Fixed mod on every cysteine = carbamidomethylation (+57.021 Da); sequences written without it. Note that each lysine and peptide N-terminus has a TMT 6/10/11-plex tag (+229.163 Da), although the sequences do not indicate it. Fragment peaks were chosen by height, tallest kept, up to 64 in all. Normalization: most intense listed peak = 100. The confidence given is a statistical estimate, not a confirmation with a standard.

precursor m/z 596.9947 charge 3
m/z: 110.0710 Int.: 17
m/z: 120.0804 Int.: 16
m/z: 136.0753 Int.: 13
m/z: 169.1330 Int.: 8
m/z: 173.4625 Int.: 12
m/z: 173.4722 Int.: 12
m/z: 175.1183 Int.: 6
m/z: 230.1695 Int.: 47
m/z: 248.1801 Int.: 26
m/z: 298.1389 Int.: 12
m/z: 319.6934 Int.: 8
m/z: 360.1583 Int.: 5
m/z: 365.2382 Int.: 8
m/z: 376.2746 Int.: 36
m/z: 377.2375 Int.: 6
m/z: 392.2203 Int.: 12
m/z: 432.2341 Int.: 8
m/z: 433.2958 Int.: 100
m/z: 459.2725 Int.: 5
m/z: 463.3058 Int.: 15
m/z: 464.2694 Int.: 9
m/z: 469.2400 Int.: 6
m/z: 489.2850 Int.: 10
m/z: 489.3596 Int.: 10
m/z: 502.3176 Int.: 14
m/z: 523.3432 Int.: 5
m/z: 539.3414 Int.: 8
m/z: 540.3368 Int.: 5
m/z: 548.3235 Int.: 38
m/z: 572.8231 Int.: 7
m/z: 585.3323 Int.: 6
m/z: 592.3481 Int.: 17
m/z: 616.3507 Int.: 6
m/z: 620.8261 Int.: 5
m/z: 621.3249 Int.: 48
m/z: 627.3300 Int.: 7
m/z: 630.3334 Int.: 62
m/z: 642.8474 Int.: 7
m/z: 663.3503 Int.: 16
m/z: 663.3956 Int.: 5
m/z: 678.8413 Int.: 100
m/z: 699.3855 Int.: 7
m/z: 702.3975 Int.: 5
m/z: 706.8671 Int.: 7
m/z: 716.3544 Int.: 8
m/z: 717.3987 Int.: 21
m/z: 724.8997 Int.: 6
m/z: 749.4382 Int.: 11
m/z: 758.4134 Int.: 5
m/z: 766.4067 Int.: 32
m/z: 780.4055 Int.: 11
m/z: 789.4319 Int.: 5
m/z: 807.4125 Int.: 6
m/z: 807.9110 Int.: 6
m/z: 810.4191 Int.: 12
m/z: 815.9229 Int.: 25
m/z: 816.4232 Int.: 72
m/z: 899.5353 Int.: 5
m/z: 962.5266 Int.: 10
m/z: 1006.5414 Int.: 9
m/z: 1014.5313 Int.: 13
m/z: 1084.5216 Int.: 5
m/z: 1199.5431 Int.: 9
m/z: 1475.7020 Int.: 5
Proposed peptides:
1. FSYRPVFDN[Deamidated]GK 99%
Mods: deamidation on N9 | Molecular formula: C78[13C]8H127N17[15N]2O22 | Monoisotopic mass: 1787.9612 Da | Precursor error: +0.6 ppm | Matched intensity: 50% | Bonds covered: 9 of 10 | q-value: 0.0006 | Organism: Chaetomium thermophilum | Observed mass: 1787.962 Da | Residues whose order the peaks leave open: P5-V6
Fragment ions:
mz,ion
120.0804,Imm-F
136.0753,Imm-Y
230.1695,tag ion
376.2746,y_1
377.2375,b_1
392.2203,b_4 2+
432.2341,b_5-NH3 2+
433.2958,y_2
464.2694,b_2
548.3235,y_3
572.8231,y_8-H2O 2+
621.3249,b_8 2+
627.3300,b_3
663.3503,y_4
678.8413,b_9 2+
706.8671,y_10 2+
766.4067,b_4-NH3
810.4191,y_5
962.5266,b_6-NH3
1006.5414,y_7

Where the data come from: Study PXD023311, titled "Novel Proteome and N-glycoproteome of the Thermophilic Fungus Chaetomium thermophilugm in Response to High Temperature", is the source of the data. In terms of species, the sample is from Thermochaetoides thermophila. The sample: strain: CGMCC 3.17990; material: mycelium; medium: CCM medium; time: 3 days growth; temperature: 30, 50 and 55 °C mixed in one TMT set; fraction: 8. The digest was prepared with trypsin. Setup: Q Exactive Plus, HCD.